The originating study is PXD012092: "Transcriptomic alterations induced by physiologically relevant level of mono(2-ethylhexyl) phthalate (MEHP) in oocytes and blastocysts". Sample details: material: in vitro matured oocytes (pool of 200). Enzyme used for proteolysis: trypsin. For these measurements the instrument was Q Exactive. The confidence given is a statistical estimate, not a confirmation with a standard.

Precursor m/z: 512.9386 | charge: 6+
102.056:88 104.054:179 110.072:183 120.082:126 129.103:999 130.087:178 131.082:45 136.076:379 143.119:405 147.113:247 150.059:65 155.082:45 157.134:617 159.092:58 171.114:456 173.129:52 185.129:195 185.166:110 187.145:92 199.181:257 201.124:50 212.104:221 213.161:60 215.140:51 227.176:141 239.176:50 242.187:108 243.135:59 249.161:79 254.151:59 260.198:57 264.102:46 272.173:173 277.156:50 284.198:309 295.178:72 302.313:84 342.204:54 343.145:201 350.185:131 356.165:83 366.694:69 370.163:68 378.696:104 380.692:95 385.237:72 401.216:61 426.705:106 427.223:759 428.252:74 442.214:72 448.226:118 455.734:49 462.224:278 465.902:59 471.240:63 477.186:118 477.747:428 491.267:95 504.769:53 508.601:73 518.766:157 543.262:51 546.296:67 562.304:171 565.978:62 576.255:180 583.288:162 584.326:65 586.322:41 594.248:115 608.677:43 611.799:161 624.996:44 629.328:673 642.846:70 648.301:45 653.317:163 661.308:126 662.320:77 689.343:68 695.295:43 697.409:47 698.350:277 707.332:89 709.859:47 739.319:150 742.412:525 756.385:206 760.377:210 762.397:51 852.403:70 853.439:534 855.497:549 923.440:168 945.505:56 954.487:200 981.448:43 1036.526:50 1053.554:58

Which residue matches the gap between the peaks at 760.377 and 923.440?
The separation is 163.063, consistent with tyrosine (Y) at residue mass 163.063.

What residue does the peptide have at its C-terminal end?
Residue: lysine (K).

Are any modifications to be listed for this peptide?
Modified: yes (carbamidomethylation on C25).

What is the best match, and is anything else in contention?
ALSDHHVYLEGTLLKPNMVTPGHAC(cam)AIK (very strong, 99%)

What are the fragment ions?
m/z 102.056: immonium E
m/z 104.054: immonium M
m/z 110.072: immonium H
m/z 129.103: y1-18
m/z 130.087: y1-17
m/z 136.076: immonium Y
m/z 147.113: y1
m/z 155.082: int. PG
m/z 157.134: a2
m/z 173.129: int. LS-28
m/z 185.129: b2
m/z 187.145: int. TL-28
m/z 199.181: int. LL-28
m/z 201.124: int. LS
m/z 212.104: int. PN
m/z 215.140: int. TL
m/z 227.176: int. LL
m/z 242.187: y2-18
m/z 243.135: int. LE
m/z 249.161: int. YL-28
m/z 254.151: b3-18
m/z 260.198: y2
m/z 277.156: int. YL
m/z 343.145: int. PNM
m/z 350.185: y6^2+
m/z 378.696: y7^2+
m/z 380.692: b7^2+
m/z 427.223: y8^2+
m/z 442.214: int. PNMV
m/z 462.224: b8^2+
m/z 465.902: y13^3+
m/z 471.240: int. KPNM
m/z 477.186: int. SDHH
m/z 477.747: y9^2+
m/z 491.267: y4
m/z 508.601: y14^3+
m/z 518.766: b9^2+
m/z 543.262: int. PNMVT
m/z 546.296: y15^3+
m/z 562.304: y5
m/z 583.288: b10^2+
m/z 594.248: int. PGHAC(cam)A
m/z 611.799: b11^2+
m/z 653.317: b12-18^2+
m/z 661.308: b6
m/z 662.320: b12^2+
m/z 689.343: y13-18^2+
m/z 698.350: y13^2+
m/z 709.859: b13-18^2+
m/z 756.385: y7
m/z 760.377: b7
m/z 762.397: y14^2+
m/z 853.439: y8
m/z 923.440: b8
m/z 945.505: y18-18^2+
m/z 954.487: y9
m/z 1036.526: b9
m/z 1053.554: y10

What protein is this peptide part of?
Fructose-bisphosphate aldolase (ALDOC, A0A3S5ZPB0), residues 362 to 389.

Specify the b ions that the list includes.
b2, b6, b7, b8, b9, b10, b11 and b12.